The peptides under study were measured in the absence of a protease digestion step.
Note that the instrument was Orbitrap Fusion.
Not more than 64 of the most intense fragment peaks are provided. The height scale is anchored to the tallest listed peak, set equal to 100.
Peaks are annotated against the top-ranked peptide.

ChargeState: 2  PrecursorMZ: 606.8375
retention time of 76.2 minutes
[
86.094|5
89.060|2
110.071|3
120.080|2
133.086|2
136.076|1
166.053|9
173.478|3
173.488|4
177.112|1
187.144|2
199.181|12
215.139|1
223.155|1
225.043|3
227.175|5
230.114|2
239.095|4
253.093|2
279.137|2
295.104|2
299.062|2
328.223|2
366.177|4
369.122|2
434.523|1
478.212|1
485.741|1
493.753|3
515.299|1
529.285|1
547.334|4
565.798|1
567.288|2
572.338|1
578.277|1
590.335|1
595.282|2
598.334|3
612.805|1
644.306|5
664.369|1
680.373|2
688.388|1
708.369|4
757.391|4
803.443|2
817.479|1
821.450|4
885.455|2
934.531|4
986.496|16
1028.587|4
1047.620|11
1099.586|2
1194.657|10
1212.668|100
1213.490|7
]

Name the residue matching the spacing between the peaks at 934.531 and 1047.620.
The separation is 113.089, consistent with leucine or isoleucine (L/I) at residue mass 113.084.

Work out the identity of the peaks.
mz,ion
166.053,y1
279.137,y2
529.285,y4
644.306,y5
757.391,y6
885.455,y7
986.496,y8
493.753,y8^2
1099.586,y9
227.175,b2
328.223,b3
821.450,b7
934.531,b8
1047.620,b9
215.139,y2-64
803.443,b7-18
199.181,a2
1212.668,parent
366.177,internal-IDH
110.071,imm(H)

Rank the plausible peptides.
ILTQIDHILM[Oxidation] (prob. 0.99)

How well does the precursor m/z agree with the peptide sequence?
Expected m/z 606.8365; deviation +1.7 ppm.